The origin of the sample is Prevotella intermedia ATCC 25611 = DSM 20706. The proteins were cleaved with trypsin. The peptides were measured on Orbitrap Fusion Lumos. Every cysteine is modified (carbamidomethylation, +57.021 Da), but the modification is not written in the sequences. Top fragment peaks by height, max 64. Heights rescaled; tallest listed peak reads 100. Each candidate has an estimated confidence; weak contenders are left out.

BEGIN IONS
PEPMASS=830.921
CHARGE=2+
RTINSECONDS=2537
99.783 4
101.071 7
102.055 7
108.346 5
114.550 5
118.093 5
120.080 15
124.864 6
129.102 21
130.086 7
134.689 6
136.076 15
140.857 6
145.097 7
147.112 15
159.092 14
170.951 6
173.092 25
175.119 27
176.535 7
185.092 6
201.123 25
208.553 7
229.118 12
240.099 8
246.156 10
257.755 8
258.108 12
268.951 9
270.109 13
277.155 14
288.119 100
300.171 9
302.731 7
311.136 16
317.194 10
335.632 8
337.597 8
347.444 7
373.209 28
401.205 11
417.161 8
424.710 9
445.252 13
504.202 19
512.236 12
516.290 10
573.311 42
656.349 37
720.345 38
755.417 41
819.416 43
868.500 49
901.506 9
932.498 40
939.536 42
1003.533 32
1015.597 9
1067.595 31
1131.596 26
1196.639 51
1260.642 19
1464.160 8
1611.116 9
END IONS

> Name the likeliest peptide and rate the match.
{"TADIEQALVM[Oxidation]GAQAAR": "confident, 99%"}

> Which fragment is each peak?
b3	288.119
y12-CH4SO	1196.639
y9-CH4SO	868.500
y8	819.416
y10-CH4SO	939.536
y6	573.311
y8-CH4SO	755.417
y9	932.498
y7	720.345
y7-CH4SO	656.349
y10	1003.533
y11-CH4SO	1067.595
a4	373.209
y1	175.119
y11	1131.596
internal DI-CO	201.123
b2	173.092
y12	1260.642
y4	445.252
b3-H2O	270.109
internal EQ	258.108
internal DI	229.118
b5-H2O	512.236
b4	401.205
y5	516.290
y2	246.156
y3	317.194
internal EQ-H2O	240.099
imm E	102.055
a2	145.097
imm Q	101.071

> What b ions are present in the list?
b2, b3 and b4.

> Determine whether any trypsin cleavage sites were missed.
Missed sites: 0.